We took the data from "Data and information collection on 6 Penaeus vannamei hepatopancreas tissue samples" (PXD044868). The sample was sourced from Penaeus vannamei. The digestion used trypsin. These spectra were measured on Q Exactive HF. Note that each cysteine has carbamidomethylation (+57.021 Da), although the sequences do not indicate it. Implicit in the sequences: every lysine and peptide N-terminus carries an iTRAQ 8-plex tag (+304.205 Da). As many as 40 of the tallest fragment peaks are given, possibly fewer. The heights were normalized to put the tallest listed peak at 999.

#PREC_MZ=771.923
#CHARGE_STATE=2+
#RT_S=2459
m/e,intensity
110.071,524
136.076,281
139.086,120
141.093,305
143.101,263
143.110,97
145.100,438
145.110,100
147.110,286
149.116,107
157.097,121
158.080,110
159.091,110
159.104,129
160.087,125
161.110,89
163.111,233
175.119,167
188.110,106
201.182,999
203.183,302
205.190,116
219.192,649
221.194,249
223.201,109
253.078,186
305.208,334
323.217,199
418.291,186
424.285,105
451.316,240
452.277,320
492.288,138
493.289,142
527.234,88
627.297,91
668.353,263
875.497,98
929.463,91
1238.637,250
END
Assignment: no confident match
Precursor neutral mass: 1541.831 Da